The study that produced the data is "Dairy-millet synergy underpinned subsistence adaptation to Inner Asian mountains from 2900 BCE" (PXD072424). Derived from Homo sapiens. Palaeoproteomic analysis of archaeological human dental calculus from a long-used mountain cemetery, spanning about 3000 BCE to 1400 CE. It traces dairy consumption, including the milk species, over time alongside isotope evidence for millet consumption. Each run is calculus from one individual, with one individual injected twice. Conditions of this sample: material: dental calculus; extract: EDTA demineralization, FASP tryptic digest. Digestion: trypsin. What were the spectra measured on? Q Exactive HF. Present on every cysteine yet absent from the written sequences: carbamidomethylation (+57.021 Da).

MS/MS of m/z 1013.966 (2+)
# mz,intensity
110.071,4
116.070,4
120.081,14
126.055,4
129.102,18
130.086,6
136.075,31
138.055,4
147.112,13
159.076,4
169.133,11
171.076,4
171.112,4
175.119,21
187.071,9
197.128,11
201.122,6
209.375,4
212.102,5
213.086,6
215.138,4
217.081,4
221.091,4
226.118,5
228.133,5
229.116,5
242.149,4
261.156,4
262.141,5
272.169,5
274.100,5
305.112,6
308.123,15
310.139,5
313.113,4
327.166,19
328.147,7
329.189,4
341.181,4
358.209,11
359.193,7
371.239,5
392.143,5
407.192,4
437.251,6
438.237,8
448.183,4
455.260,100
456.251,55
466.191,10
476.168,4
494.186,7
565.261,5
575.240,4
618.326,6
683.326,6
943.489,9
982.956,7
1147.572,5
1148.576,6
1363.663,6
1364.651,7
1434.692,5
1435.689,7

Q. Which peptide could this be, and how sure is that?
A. GESGYVASEGFPN(+0.98)LYPPNK
Chance of being right: 0.85
Alternative assignments: -

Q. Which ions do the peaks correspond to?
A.
* 147.112 = y1
* 261.156 = y2
* 358.209 = y3
* 455.260 = y4
* 618.326 = y5
* 943.489 = y8
* 1147.572 = y10
* 1363.663 = y12
* 1434.692 = y13
* 187.071 = b2
* 274.100 = b3
* 494.186 = b5
* 129.102 = y1-H2O
* 130.086 = y1-NH3
* 341.181 = y3-NH3
* 437.251 = y4-H2O
* 438.237 = y4-NH3
* 313.113 = b4-H2O
* 575.240 = b6-H2O
* 159.076 = a2
* 466.191 = a5
* 171.112 = int. VA
* 201.122 = int. N(+0.98)L-CO
* 212.102 = int. PN
* 213.086 = int. PN(+0.98)
* 217.081 = int. ES
* 221.091 = int. GY
* 229.116 = int. N(+0.98)L
* 308.123 = int. SGY
* 407.192 = int. SGYV
* 120.081 = F immonium
* 136.075 = Y immonium
* 1148.576 = y10 13C
* 1435.689 = y13 13C

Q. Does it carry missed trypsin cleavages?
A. None were missed.

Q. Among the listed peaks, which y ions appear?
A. y1, y2, y3, y4, y5, y8, y10, y12 and y13.

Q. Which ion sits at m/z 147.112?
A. The signal at m/z 147.112 is annotated y1: the last residue (K), charge 1+.